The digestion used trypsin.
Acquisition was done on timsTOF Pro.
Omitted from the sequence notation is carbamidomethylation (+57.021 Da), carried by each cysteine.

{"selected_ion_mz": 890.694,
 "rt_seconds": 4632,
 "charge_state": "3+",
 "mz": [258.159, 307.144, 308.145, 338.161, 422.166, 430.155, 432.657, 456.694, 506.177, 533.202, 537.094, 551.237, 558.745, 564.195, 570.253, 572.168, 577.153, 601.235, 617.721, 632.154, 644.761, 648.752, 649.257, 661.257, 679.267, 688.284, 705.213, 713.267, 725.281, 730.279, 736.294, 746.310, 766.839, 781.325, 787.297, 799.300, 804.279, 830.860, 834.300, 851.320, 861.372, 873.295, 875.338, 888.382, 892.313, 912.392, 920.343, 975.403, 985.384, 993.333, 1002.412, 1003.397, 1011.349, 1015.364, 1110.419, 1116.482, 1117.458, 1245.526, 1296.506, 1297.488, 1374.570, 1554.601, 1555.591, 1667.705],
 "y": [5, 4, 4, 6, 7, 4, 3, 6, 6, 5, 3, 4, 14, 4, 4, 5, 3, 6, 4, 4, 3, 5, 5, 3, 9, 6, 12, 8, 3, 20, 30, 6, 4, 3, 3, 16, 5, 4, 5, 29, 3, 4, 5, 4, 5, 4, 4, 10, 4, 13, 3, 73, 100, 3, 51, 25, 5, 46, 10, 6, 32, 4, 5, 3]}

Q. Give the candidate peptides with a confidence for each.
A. CPQSQECLLEEWVCDGEQDCK, probability 0.99

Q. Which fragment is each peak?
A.
- 307.144: y2
- 422.166: y3
- 430.155: internal DGEQ
- 506.177: y8²⁺
- 533.202: y4-NH3
- 570.253: internal PQSQE
- 601.235: b5
- 648.752: y10²⁺
- 649.257: y10²⁺ isotope
- 661.257: y5-H2O
- 679.267: y5
- 713.267: y11²⁺
- 730.279: b6
- 736.294: y6
- 834.300: y7-NH3
- 851.320: y7
- 873.295: b7-NH3
- 975.403: a8
- 985.384: b8-H2O
- 993.333: y8-H2O
- 1003.397: b8
- 1011.349: y8
- 1110.419: y9
- 1116.482: b9
- 1245.526: b10
- 1296.506: y10
- 1374.570: b11
- 1554.601: y12
- 1555.591: y12 isotope

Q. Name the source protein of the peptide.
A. EGF-like domain-containing protein (A0A8C7SEL4, Oncorhynchus mykiss), residues 490 to 510; number of other genes with the same peptide: 6.

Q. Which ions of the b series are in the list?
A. b5, b6, b8, b9, b10 and b11.

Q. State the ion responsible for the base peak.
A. The peak at m/z 1011.349 is assigned to y8, which represents the last 8 residues (CDGEQDCK), charge 1+.